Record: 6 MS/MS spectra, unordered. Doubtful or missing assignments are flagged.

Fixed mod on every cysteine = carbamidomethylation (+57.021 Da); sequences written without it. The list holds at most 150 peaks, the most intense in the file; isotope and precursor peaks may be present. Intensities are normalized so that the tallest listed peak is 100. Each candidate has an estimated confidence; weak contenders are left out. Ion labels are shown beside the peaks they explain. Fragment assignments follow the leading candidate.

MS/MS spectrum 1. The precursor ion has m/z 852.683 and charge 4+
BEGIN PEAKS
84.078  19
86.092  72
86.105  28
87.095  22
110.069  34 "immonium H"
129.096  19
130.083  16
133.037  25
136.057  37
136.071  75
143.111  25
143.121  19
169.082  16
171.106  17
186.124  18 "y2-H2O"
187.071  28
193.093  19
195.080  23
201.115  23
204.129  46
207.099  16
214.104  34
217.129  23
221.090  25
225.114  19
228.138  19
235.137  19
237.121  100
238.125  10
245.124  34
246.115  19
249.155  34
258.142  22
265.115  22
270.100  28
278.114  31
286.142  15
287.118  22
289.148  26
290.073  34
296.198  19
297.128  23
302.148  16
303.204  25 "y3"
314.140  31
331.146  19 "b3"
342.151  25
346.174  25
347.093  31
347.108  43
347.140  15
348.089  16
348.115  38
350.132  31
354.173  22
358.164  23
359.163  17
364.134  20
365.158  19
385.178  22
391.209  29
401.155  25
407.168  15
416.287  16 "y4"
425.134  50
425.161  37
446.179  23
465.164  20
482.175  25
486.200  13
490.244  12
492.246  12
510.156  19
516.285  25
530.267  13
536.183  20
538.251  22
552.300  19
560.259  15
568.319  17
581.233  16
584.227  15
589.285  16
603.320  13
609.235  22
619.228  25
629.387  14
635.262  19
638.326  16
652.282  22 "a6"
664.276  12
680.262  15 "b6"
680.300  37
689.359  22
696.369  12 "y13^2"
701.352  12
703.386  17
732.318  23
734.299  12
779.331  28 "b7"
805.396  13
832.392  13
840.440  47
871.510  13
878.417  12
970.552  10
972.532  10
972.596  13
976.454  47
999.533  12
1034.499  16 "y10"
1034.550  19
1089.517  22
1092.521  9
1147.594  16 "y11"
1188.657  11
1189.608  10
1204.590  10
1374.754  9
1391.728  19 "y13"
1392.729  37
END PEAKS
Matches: {"AVCEGYVYNSIGIVTYLNPFIGHHN(+0.98)GDIVGK": "doubtful, 30%"}
Precursor neutral mass: 3406.703 Da

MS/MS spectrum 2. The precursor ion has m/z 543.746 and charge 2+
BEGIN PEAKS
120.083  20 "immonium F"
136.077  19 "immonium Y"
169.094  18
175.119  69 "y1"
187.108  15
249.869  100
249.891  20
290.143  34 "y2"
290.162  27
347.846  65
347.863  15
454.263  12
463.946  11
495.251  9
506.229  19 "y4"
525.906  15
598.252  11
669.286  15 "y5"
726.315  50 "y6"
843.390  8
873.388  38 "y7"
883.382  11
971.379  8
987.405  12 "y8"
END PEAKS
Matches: {"VNFGYTDDR": "confident, 99%"}
Chemical formula: C47H67N13O17
Precursor neutral mass: 1085.477 Da

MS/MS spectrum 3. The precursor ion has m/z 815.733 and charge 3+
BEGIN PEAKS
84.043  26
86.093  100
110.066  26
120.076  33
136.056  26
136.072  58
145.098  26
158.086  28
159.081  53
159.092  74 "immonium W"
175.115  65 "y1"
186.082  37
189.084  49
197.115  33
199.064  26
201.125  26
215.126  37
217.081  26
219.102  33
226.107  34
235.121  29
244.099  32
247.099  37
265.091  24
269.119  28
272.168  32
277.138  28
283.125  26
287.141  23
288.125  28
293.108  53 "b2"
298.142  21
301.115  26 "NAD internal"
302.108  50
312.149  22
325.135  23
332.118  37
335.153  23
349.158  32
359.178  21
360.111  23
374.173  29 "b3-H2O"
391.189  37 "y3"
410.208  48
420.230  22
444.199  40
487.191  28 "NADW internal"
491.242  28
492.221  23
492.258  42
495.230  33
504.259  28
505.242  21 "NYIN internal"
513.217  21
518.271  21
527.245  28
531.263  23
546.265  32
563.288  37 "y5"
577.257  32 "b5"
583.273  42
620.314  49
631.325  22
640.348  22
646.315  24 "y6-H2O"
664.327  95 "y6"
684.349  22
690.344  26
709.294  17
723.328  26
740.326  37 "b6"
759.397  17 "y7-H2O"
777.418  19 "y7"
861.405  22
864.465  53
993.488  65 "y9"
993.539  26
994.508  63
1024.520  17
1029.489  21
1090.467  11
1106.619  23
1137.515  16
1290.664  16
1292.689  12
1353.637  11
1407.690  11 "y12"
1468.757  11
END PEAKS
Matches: {"EYVANYINADWIESLTATSER": "confident, 99%"}
Chemical formula: C108H161N27O38
Precursor neutral mass: 2444.177 Da

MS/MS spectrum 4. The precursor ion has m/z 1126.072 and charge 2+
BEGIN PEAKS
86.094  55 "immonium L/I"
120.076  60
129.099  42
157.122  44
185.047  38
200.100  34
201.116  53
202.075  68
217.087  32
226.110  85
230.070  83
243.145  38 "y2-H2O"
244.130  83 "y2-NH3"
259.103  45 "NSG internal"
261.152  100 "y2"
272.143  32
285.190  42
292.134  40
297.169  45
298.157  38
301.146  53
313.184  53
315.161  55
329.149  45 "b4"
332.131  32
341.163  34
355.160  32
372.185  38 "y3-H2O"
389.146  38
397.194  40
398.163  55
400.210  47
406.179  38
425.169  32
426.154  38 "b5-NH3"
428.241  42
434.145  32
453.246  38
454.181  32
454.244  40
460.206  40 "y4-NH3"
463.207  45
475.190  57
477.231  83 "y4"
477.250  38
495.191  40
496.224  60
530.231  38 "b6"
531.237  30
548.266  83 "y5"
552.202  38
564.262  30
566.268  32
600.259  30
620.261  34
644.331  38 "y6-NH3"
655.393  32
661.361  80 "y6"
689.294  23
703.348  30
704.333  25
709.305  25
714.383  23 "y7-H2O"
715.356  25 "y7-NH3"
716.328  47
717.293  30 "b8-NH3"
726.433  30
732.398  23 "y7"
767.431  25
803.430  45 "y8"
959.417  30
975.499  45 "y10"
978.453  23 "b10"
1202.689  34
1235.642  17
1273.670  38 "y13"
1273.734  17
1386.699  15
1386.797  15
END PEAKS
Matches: {"N(+0.98)GGVNSGFMIAQVTAAALASENK": "leaning, 80%"}
Precursor neutral mass: 2250.129 Da

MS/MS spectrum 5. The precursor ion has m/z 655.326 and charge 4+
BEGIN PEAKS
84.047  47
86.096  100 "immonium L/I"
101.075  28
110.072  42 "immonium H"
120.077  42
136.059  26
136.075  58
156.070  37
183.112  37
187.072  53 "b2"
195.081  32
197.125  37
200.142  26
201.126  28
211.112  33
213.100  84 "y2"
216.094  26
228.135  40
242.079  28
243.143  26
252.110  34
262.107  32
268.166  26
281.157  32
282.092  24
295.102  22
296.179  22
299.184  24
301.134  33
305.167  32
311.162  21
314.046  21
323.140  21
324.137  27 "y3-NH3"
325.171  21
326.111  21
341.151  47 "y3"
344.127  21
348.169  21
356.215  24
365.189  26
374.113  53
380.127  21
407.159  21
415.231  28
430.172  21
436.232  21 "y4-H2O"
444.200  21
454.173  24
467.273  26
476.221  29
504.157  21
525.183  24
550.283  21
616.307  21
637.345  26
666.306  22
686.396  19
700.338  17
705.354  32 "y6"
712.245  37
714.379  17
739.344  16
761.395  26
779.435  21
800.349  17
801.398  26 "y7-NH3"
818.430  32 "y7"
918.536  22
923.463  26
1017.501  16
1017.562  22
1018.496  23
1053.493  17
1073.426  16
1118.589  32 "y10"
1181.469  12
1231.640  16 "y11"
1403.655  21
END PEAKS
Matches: {"GENDSGSTEVQVALLTAQINHLQGH": "leaning, 75%"}
Precursor neutral mass: 2617.275 Da

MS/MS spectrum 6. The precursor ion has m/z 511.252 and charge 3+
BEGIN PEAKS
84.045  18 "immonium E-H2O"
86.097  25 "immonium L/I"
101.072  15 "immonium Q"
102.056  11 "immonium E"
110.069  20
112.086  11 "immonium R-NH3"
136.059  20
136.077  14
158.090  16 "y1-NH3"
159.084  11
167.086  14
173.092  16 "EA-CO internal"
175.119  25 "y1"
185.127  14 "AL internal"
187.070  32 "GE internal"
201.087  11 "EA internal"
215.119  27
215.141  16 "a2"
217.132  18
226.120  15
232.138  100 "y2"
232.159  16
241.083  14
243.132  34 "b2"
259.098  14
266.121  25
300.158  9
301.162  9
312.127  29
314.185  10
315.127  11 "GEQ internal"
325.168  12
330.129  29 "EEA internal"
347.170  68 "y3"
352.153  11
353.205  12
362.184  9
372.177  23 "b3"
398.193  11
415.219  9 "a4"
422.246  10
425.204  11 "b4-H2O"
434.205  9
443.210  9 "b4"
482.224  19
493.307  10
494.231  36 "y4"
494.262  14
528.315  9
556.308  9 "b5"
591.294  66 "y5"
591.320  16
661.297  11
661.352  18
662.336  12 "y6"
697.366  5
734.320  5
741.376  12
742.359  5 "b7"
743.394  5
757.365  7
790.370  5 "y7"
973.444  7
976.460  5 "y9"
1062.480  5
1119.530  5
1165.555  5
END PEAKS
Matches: {"IEEALGEQAPFN(+0.98)GR": "confident, 99%"}
Chemical formula: C66H102N18O24
Precursor neutral mass: 1530.734 Da

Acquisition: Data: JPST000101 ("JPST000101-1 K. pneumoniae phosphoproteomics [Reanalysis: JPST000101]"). Source organism: Klebsiella pneumoniae. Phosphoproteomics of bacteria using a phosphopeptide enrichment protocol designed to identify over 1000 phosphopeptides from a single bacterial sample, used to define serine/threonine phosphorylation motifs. The peptides come from proteins digested with trypsin. Acquisition was done on TripleTOF 5600.